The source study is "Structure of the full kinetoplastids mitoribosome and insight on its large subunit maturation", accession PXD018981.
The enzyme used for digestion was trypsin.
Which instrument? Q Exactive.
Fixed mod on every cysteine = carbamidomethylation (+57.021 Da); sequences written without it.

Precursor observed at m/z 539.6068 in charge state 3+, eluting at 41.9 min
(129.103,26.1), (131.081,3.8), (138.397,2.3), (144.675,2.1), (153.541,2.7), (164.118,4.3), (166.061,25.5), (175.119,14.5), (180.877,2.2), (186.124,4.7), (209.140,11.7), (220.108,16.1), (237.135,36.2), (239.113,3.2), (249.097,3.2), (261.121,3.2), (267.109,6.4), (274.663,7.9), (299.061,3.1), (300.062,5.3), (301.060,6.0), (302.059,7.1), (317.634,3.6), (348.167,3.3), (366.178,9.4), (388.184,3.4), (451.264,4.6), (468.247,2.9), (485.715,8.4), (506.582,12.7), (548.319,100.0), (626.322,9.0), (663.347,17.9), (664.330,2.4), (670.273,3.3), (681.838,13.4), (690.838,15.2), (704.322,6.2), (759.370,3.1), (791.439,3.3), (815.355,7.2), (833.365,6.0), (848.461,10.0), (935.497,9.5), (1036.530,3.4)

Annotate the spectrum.
ion	m/z
y1	175.12
GK internal	186.12
a2	209.14
b2	237.14
HE-CO internal	239.11
HE-H2O internal	249.10
PY internal	261.12
HE internal	267.11
y4++	274.66
b3-H2O	348.17
b3	366.18
SGKD internal	388.18
y3	451.26
y8++	468.25
y14+++	506.58
y4	548.32
y12++	626.32
y5	663.35
y13-H2O++	681.84
y13++	690.84
y14++	759.37
y6	791.44
y7	848.46
y8	935.50
y9	1036.53

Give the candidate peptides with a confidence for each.
VHEGTGTSGKDPYLR (prob. 0.99)